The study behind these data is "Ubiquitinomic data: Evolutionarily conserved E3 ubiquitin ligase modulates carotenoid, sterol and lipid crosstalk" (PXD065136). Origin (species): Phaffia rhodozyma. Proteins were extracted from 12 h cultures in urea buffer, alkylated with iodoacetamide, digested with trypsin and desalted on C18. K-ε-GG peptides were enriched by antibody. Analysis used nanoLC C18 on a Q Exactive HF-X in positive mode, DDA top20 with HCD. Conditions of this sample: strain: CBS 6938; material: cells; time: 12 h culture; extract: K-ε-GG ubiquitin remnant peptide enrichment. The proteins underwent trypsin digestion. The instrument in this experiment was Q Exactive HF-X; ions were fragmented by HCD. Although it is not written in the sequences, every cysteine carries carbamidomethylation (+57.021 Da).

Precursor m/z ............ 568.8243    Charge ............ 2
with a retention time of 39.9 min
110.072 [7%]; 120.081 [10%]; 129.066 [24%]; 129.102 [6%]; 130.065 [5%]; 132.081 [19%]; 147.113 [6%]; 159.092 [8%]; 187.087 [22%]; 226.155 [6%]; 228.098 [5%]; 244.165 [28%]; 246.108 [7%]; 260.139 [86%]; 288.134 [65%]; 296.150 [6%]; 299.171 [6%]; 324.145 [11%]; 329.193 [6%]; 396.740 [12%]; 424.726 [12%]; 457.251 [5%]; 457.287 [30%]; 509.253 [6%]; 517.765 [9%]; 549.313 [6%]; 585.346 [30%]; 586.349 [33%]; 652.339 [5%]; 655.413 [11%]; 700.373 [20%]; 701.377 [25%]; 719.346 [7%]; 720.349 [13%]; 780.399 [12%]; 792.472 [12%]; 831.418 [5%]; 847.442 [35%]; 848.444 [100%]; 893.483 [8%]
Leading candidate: SGTVHGIQLPK (0.99)
Formula: C50H85N15O15 | Calculated mass: 1135.6350 Da | Precursor mass error: -0.8 ppm | Share of listed intensity explained: 17% | Cleavages seen: 7 of 10 | From protein: Phosphoribosylaminoimidazole-succinocarboxamide synthase (A0A0F7SQB5) | Taxon: Phaffia rhodozyma | Precursor neutral mass: 1135.634 Da | Order taken from the database: S1-T3, G6-I7
Annotated peaks: 110.072 = Imm-H | 129.102 = y1-18 | 147.113 = y1 | 226.155 = y2-18 | 228.098 = b3-18 | 244.165 = y2 | 246.108 = b3 | 396.740 = y7^2 | 652.339 = b7 | 655.413 = y6 | 780.399 = b8 | 792.472 = y7 | 893.483 = b9
Likely also present: TWFDQPGRK (2+), giving 288.134 = b2 | 457.287 = y4 | 585.346 = y5 | 700.373 = y6 | 847.442 = y7